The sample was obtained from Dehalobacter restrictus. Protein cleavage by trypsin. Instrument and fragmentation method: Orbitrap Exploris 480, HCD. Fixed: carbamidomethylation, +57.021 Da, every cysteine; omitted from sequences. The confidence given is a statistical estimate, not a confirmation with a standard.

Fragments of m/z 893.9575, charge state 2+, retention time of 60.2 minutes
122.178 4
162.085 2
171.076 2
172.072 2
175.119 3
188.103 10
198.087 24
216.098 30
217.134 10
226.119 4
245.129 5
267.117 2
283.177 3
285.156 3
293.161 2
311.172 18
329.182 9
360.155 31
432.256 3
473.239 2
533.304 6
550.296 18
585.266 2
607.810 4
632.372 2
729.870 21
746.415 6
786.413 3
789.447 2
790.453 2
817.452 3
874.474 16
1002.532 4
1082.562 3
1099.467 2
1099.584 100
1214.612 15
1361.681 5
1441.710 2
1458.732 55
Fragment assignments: 175.119 is y1 | 432.256 is y4 | 533.304 is y5 | 632.372 is y6 | 746.415 is y7 | 817.452 is y8 | 874.474 is y9 | 1002.532 is y10 | 1099.584 is y11 | 550.296 is y11^2 | 1214.612 is y12 | 607.810 is y12^2 | 1361.681 is y13 | 1458.732 is y14 | 729.870 is y14^2 | 786.413 is y15^2 | 216.098 is b2 | 329.182 is b3 | 1082.562 is y11-NH3 | 1441.710 is y14-NH3 | 198.087 is b2-H2O | 311.172 is b3-H2O | 188.103 is a2 | 217.134 is internal-PF-CO | 226.119 is internal-PQ | 245.129 is internal-PF | 285.156 is internal-ANV | 360.155 is internal-PFD | 473.239 is internal-IPFD | 585.266 is internal-PFDPQ
Match: NTIPFDPQGANVTSGIR (secure)
Formula: C77H123N23O26
Explained intensity: 95%
Bonds covered: 13 of 16
Taxon: Dehalobacter restrictus
Neutral mass: 1785.900 Da